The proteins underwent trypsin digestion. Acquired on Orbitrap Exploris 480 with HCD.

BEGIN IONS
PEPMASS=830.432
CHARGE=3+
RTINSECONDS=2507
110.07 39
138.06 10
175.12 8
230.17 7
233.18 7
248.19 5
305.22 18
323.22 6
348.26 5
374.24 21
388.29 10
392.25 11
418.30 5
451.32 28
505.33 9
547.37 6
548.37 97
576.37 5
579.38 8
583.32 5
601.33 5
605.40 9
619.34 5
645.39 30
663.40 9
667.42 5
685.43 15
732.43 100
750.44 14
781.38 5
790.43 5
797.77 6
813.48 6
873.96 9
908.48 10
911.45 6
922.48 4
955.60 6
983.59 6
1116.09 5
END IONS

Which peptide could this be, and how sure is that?
[TMTpro]-SLAS[Phospho]PAGLQDGSAQHHPK[TMTpro] [very strong, 99%]

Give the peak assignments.
immonium H at 110.07, whole tag at 305.22, b1 at 392.25, y1 at 451.32, b2 at 505.33, y2 at 548.37, b3 at 576.37, y8^2 at 583.32, b4-H3PO4 at 645.39, y3-H2O at 667.42, y3 at 685.43, precursor-H3PO4^3 at 797.77, b6-H3PO4 at 813.48, y14^2 at 873.96, y15-H3PO4^2 at 908.48, b6 at 911.45, b16-H3PO4^2 at 922.48, b8-H3PO4 at 983.59